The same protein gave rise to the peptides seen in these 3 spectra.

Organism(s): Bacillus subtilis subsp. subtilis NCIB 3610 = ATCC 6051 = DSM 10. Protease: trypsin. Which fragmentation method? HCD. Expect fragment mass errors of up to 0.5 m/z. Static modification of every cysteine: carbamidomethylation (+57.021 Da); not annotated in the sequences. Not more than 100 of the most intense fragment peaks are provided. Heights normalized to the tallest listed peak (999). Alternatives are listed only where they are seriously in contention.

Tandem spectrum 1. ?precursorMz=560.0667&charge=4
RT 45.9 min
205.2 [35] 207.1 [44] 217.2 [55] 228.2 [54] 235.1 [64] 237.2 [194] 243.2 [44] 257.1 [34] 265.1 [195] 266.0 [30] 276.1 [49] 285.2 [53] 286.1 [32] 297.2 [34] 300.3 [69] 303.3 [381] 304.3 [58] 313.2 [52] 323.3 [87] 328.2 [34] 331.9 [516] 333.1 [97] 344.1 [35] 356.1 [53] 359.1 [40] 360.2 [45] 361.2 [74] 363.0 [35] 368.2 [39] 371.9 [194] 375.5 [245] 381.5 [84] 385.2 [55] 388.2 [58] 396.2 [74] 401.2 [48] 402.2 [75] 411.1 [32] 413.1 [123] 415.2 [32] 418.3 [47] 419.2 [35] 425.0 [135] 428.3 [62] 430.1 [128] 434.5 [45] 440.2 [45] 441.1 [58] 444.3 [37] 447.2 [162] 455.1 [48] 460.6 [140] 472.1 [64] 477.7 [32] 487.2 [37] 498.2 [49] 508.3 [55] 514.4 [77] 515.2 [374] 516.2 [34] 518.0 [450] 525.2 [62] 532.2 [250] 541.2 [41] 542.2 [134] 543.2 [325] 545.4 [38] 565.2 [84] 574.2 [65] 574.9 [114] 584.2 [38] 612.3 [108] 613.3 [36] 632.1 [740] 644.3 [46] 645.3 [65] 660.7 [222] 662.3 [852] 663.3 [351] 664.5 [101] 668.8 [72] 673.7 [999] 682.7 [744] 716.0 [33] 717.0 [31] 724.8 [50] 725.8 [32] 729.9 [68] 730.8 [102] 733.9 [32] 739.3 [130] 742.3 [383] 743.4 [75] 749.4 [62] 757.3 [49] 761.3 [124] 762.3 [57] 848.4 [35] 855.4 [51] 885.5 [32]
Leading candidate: RTIGLAHVADLDTIVPFDKR 0.99
Annotation: y2 at 303.3, y5^2 at 331.9, b7^2 at 375.5, y6^2 at 381.5, y3 at 418.3, b8^2 at 425.0, b4 at 428.3, b9^2 at 460.6, b10^2 at 518.0, y4 at 565.2, b6 at 612.3, b6 13C at 613.3, b12^2 at 632.1, y18^3 at 660.7, y5 at 662.3, y5 13C at 663.3, b13^2 at 682.7, b14^2 at 739.3, b7 at 749.4, y6 at 761.3, y6 13C at 762.3

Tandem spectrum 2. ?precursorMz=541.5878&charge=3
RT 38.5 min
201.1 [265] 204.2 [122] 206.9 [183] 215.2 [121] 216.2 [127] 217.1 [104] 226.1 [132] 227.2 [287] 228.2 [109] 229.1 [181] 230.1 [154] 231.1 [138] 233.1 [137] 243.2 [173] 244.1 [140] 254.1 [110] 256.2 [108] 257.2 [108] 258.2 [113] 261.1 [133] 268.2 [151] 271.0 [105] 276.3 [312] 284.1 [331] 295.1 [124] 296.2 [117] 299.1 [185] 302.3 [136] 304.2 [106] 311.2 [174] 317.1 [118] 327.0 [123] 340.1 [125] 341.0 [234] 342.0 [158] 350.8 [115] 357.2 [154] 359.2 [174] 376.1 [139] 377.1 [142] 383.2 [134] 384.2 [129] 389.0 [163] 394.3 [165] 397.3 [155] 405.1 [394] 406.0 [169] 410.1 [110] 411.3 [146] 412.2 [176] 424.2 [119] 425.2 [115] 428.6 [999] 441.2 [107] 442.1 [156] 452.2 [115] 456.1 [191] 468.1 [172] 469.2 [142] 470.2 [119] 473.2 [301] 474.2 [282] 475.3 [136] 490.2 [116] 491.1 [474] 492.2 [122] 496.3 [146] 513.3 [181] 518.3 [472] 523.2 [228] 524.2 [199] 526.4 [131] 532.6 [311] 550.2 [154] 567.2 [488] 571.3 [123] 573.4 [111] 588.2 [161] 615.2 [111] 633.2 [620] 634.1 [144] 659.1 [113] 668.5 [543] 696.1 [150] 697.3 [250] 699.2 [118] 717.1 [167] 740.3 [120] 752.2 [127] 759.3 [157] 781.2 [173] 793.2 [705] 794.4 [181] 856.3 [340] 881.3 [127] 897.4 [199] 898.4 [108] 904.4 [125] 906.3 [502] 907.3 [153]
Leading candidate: QFTNPELCDITER 0.99
Annotation: b6^2 at 359.2, b3 at 377.1, y6^2 at 397.3, y3 at 405.1, b4-H2O at 473.2, b4 at 491.1, b4 13C at 492.2, y4 or y8^2 at 518.3, y9^2 at 567.2, b5 at 588.2, y5 at 633.2, y5 13C at 634.1, y6 at 793.2, y6 13C at 794.4, y7 at 906.3, y7 13C at 907.3

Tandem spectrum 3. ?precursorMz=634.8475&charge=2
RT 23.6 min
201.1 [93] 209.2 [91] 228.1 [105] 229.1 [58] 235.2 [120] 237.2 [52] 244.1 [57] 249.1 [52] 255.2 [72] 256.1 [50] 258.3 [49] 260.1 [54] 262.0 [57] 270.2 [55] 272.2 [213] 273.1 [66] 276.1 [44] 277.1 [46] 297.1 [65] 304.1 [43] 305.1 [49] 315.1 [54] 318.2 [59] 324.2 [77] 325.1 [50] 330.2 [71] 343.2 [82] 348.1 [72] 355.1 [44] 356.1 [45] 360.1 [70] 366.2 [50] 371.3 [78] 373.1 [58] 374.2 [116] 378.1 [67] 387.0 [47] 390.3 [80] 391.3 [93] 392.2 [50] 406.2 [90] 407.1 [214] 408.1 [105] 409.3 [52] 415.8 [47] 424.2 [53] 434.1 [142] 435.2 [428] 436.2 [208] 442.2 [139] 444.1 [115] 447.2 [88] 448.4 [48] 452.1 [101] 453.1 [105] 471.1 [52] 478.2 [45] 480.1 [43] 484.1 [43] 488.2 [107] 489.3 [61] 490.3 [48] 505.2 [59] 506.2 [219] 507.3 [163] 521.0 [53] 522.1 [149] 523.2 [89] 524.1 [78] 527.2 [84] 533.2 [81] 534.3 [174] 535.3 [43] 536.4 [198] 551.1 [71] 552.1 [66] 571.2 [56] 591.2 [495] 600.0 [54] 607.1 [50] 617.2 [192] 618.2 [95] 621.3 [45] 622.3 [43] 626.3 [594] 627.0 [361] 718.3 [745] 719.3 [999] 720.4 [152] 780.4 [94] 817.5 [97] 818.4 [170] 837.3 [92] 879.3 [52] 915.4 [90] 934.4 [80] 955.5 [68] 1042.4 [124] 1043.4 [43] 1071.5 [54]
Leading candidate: QGEHVPHLVPR 0.99
Annotation: y2-NH3 at 255.2, y2 at 272.2, b3-H2O at 297.1, b3 at 315.1, y3 at 371.3, a4 at 424.2, b4-H2O at 434.1, b4-NH3 at 435.2, b4 at 452.1, b5-H2O at 533.2, b5-NH3 at 534.3, b5-NH3 13C at 535.3, y5 at 621.3, y6 at 718.3, y7 at 817.5

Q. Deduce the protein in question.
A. Methylthioribose kinase (mtnK, O31663).

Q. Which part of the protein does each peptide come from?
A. QGEHVPHLVPR (91-101), QFTNPELCDITER (167-179), RTIGLAHVADLDTIVPFDKR (341-360).

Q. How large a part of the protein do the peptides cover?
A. In residues: 44 of 397, or 11%.